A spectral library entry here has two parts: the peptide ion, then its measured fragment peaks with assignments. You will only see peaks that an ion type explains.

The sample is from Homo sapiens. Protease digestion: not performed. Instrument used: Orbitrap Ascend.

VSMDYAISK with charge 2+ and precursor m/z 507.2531
1. 129.102:0.03 <y1-H2O>
2. 130.086:0.01 <y1-NH3>
3. 136.076:0.03 <imm. Y>
4. 147.113:0.01 <y1>
5. 159.113:0.16 <a2>
6. 187.108:0.11 <b2>
7. 216.135:0.02 <y2-H2O>
8. 234.145:0.11 <y2>
9. 247.075:0.02 <internal MD>
10. 251.103:0.02 <internal DY-CO>
11. 279.098:0.01 <internal DY>
12. 300.138:0.02 <b3-H2O>
13. 334.108:0.03 <internal SMD>
14. 347.230:0.06 <y3>
15. 350.135:0.05 <internal DYA>
16. 410.138:0.03 <internal MDY>
17. 418.267:0.06 <y4>
18. 463.220:0.02 <internal DYAI>
19. 481.176:0.06 <internal MDYA>
20. 581.330:0.17 <y5>
21. 696.357:0.34 <y6>
22. 827.398:0.71 <y7>
23. 896.418:0.08 <y8-H2O>
24. 914.431:1.00 <y8>
Assignment confidence: confident, 99%

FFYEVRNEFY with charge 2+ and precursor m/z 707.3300
1. 120.081:0.81 <imm. F>
2. 136.076:0.38 <imm. Y>
3. 182.082:0.18 <y1>
4. 267.150:0.53 <a2>
5. 295.145:0.12 <b2>
6. 329.152:0.09 <y2>
7. 543.256:0.11 <b8²⁺>
8. 728.335:0.11 <y5>
9. 827.403:0.13 <y6>
10. 938.432:0.11 <y7-H2O>
11. 1085.508:0.46 <b8>
12. 1119.512:1.00 <y8>
13. 1266.584:0.21 <y9>
Assignment confidence: confident, 99%